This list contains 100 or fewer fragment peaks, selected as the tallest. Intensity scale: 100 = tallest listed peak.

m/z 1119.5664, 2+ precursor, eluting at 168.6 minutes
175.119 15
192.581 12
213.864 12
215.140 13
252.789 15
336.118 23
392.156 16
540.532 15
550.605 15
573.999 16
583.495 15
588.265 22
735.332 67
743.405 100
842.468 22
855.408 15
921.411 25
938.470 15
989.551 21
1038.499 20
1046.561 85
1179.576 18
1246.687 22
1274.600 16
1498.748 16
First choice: [Carbamyl]-SSIQEFWATVGFVPGAELTR
ID confidence: low
Peaks accounted for: {"y1+": 175.119, "internal LT": 215.140, "b5+": 588.265, "b6+": 735.332, "y7+": 743.405, "y8+": 842.468, "b7+": 921.411, "y9+": 989.551, "y10+": 1046.561, "y12+": 1246.687}

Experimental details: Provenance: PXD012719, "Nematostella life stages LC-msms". Source species: Nematostella vectensis. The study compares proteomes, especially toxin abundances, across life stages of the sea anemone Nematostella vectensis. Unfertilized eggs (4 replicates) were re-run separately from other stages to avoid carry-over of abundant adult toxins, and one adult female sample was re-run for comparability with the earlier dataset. The protease here was trypsin. Acquisition: HCD on Q Exactive.